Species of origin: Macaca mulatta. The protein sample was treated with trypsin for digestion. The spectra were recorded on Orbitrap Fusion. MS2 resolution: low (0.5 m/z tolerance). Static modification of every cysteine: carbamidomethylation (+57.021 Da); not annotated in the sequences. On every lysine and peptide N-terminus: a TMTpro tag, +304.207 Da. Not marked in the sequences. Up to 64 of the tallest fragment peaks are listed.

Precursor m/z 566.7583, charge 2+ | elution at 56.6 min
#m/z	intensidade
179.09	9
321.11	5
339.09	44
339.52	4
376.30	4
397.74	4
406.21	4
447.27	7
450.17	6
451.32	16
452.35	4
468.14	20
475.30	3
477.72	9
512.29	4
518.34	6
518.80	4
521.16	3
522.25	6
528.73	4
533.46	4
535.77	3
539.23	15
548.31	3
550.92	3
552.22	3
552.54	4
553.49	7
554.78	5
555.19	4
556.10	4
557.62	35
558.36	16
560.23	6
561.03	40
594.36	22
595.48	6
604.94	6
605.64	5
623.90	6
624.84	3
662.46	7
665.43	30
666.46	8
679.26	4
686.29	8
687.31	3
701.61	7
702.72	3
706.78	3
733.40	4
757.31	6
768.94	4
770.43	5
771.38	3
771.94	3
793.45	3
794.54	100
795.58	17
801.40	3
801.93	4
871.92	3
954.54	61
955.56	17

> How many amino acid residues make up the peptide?
The peptide has 7 residues.

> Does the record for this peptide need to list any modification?
None to report.

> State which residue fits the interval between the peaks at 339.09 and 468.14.
Measured gap 129.05 versus residue mass 129.04: a match to glutamate (E).

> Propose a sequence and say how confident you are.
- AAFAECC [very strong, 99%]

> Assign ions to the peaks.
- 794.54: b5
- 954.54: b6
- 339.09: y2
- 557.62: p-H2O++
- 665.43: b4
- 594.36: b3
- 468.14: y3
- 795.58: b5 isotope
- 955.56: b6 isotope
- 539.23: y4
- 179.09: y1
- 686.29: y5
- 666.46: b4 isotope
- 447.27: b2
- 595.48: b3 isotope
- 450.17: y3-H2O
- 757.31: y6
- 321.11: y2-H2O
- 376.30: b1
- 521.16: y4-H2O
- 687.31: y5 isotope

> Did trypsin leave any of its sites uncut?
No missed sites.